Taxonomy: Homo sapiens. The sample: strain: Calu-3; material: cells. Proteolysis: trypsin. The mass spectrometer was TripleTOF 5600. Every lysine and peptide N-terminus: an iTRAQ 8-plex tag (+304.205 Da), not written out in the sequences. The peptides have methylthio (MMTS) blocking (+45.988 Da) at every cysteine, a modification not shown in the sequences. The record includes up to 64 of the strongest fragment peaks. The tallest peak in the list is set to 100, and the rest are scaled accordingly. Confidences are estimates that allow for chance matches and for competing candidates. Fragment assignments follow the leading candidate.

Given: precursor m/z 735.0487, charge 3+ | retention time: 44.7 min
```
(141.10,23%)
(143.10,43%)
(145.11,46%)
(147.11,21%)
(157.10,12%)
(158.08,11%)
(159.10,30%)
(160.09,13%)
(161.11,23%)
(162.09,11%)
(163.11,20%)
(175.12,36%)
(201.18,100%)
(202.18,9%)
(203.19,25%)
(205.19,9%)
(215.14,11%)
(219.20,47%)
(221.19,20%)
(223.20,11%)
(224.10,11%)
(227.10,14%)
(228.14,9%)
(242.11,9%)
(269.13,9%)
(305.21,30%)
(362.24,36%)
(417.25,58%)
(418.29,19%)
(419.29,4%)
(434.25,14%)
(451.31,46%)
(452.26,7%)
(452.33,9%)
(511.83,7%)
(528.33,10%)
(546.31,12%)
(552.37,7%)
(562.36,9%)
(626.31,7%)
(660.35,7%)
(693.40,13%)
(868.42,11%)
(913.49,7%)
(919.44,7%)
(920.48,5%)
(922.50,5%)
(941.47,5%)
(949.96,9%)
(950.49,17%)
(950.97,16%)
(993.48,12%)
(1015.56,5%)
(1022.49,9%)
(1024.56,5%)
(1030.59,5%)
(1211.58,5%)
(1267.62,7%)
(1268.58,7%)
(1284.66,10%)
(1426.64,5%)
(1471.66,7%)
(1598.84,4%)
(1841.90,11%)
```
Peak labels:
* 175.12 = y1 +R
* 417.25 = y3 +LE
* 1284.66 = y10
* 1841.90 = y15
* 362.24 = b1 +G
* 546.31 = b3 +PS
* 693.40 = b4 +F
* 950.49 = b14(2+)
* 1267.62 = y10-NH3
* 305.21 = cleaved tag
Candidate: GPSFPEPLREEQDLER
Reliability: highly likely
PTMs: only the fixed ones | Chemical formula: C89[13C]7H151N26[15N]O32 | Intensity explained: 22% | Order taken from the database: P2-S3, P5-E6, P7-D13